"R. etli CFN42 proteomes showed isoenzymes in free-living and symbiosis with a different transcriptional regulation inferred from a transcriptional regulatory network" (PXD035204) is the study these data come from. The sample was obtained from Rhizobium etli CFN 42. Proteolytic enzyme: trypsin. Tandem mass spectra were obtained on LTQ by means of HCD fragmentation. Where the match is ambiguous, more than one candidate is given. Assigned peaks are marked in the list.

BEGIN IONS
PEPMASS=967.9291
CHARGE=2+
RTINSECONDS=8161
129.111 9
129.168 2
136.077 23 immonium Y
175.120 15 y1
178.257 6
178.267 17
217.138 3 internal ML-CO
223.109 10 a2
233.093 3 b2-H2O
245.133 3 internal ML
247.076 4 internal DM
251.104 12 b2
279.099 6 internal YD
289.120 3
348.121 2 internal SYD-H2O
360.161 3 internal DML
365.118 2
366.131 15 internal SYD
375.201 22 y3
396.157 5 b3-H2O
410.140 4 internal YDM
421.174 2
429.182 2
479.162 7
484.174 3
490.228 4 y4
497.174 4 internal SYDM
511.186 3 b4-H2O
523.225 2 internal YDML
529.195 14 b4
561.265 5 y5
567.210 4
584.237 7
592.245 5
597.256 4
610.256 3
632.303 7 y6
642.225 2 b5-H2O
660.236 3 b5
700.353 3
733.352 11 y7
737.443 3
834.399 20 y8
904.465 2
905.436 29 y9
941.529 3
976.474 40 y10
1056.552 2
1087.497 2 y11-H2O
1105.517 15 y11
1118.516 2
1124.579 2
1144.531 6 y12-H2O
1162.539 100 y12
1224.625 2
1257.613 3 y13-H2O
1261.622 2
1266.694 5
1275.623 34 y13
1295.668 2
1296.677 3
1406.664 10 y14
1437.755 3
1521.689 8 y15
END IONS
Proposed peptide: YSYDMLGEAATTAADAER (99%)
Formula: C81H123N21O32S
Calculated monoisotopic mass: 1933.8364 Da
Matched intensity: 80%
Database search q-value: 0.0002
Species: Rhizobium etli
Residues whose order the peaks leave open: Y1-S2, A16-E17